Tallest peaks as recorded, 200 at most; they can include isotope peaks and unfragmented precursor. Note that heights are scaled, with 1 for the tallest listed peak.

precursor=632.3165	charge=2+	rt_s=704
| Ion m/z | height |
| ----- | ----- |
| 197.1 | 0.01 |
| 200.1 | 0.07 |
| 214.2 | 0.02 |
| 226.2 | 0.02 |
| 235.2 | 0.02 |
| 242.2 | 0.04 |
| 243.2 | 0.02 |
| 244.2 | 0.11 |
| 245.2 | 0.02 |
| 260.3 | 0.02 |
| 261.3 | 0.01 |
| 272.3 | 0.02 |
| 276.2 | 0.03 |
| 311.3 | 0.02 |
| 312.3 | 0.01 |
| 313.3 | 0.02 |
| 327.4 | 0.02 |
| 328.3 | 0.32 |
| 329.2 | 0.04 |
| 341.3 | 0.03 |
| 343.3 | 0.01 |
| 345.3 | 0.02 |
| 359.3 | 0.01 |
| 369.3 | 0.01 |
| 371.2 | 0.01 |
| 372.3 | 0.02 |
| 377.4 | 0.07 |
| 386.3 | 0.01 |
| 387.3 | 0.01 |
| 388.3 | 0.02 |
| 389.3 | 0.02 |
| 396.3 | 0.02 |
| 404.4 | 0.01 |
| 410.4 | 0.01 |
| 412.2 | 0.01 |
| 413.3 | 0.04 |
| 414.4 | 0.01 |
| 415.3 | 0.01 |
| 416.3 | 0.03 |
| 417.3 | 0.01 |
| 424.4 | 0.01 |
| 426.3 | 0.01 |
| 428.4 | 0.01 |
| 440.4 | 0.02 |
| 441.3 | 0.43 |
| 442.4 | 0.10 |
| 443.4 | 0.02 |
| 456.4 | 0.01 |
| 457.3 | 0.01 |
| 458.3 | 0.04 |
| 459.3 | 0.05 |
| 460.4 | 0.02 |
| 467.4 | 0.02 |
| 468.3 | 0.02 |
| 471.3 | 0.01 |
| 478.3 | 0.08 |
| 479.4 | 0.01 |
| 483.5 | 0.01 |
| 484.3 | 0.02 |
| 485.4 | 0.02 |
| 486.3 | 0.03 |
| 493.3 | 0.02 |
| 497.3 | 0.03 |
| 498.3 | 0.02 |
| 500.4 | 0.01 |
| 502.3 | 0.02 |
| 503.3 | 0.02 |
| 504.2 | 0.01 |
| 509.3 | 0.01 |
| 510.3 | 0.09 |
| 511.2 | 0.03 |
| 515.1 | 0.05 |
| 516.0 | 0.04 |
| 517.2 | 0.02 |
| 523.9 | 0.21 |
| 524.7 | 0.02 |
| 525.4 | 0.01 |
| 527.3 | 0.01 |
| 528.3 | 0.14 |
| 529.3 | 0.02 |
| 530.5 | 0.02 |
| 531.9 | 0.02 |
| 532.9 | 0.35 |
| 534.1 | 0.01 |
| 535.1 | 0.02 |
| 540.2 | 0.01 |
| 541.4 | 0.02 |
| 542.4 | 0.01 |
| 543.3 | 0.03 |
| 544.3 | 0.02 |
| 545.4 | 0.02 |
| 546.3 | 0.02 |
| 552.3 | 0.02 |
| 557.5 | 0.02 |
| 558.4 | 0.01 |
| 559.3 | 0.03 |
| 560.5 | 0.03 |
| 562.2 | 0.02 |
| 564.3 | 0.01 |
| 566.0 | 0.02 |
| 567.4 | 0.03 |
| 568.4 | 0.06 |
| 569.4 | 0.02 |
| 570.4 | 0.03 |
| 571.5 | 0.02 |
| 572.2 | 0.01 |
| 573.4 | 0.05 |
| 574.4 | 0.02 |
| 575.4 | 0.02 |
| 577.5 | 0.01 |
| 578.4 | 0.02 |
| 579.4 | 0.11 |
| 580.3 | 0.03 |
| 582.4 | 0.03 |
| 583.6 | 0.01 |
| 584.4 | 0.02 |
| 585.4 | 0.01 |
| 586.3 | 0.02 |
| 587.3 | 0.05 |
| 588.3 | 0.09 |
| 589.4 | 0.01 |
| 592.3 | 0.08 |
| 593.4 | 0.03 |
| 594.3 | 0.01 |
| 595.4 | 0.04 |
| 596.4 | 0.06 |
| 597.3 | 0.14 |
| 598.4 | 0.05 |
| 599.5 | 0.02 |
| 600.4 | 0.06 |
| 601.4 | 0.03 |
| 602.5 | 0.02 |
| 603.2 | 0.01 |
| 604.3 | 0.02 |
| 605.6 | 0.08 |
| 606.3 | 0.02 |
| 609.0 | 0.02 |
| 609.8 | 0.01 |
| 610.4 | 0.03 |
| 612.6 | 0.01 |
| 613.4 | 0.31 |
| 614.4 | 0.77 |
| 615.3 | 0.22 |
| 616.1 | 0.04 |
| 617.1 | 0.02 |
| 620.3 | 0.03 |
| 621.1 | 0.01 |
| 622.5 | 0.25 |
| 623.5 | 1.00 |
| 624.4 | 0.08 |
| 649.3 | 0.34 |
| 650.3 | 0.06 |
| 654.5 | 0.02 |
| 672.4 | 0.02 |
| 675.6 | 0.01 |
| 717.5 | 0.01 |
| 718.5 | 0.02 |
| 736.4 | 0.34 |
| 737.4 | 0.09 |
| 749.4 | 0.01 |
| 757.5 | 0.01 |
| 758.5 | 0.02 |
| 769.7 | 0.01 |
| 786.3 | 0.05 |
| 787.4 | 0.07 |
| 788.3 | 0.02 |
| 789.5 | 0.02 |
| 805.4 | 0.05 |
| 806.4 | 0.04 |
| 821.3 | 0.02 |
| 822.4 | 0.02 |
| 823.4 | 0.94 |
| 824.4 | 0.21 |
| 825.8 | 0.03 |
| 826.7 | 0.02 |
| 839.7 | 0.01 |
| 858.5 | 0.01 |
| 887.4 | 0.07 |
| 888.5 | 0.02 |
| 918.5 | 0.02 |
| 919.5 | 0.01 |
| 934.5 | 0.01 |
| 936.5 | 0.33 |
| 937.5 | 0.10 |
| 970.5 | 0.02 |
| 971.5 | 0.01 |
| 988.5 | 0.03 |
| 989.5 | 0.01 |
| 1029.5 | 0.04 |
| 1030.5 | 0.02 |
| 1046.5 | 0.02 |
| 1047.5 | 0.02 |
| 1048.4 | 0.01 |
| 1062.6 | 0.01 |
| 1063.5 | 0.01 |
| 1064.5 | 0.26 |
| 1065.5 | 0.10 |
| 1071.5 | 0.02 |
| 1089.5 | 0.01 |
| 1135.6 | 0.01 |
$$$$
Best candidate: [Carbamidomethyl]-AAQISSGNTTTR, 75%; alternatively none of these, 25%
Marked peaks:
m/z 200.1: b2
m/z 276.2: y2
m/z 328.3: b3
m/z 377.4: y3
m/z 413.3: a4
m/z 441.3: b4
m/z 442.4: b4 iso1
m/z 478.3: y4
m/z 479.4: y4 iso1
m/z 510.3: b5-18
m/z 523.9: y10-18^2
m/z 528.3: b5
m/z 529.3: b5 iso1
m/z 532.9: y10^2
m/z 592.3: y5
m/z 593.4: y5 iso1
m/z 597.3: b6-18
m/z 598.4: b6-18 iso1
m/z 623.5: precursor-18^2
m/z 649.3: y6
m/z 650.3: y6 iso1
m/z 672.4: b7
m/z 736.4: y7
m/z 737.4: y7 iso1
m/z 786.3: b8
m/z 805.4: y8-18
m/z 823.4: y8
m/z 824.4: y8 iso1
m/z 887.4: b9
m/z 888.5: b9 iso1
m/z 936.5: y9
m/z 937.5: y9 iso1
m/z 988.5: b10
m/z 989.5: b10 iso1
m/z 1047.5: y10-17
m/z 1048.4: y10-17 iso1
m/z 1064.5: y10
m/z 1065.5: y10 iso1

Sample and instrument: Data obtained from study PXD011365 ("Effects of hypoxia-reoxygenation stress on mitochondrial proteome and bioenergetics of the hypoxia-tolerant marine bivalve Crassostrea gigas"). Sample from Magallana gigas. Conditions of this sample: material: gill mitochondria; extract: phosphoprotein-enriched mitochondrial proteins. Digestion protease: trypsin. The method of fragmentation was CID. Fragment m/z values are accurate only to about 0.5.